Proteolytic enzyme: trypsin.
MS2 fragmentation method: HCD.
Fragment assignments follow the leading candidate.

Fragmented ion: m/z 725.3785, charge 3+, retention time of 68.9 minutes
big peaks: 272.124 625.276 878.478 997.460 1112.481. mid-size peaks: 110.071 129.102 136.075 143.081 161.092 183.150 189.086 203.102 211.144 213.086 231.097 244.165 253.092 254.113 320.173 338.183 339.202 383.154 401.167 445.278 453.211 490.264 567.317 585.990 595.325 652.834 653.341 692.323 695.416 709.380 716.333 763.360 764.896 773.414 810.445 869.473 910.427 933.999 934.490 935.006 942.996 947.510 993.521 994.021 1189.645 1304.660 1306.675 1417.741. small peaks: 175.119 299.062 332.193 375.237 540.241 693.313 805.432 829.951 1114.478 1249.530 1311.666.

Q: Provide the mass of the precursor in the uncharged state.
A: 2173.114 Da; that is (m/z − 1.00728) times 3.

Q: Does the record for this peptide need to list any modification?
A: Yes, it has deamidation on N9.

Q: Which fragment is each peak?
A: y3 332.193 | y4 445.278 | y6 695.416 | y7 810.445 | y8 947.510 | y10 1189.645 | y10++ 595.325 | y11 1304.660 | y11++ 652.834 | y12 1417.741 | y12++ 709.380 | y13++ 773.414 | y14++ 829.951 | y15++ 878.478 | y16++ 942.996 | y17++ 993.521 | b2 189.086 | y1-H2O 129.102 | y13-NH3++ 764.896 | y15-H2O++ 869.473 | y16-H2O++ 933.999 | y16-NH3++ 934.490 | b3-H2O 272.124 | b4-H2O 401.167 | a2 161.092 | internal-PI-CO 183.150 | internal-TT 203.102 | internal-PI 211.144 | internal-TE-H2O 213.086 | internal-TE 231.097 | internal-HD 253.092 | internal-PIQ 339.202 | internal-PIQLN(+0.98) 567.317 | imm. H 110.071 | y17++ isotope 994.021

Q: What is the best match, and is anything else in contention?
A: STTEPIQLN(+0.98)NKHDLHLGQK (prob. 98%)

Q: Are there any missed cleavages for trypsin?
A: The peptide has 1, after K11.

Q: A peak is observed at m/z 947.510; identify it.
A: m/z 947.510 is assigned as y8, that is, the last 8 residues (HDLHLGQK), charge 1+.

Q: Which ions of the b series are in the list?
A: b2.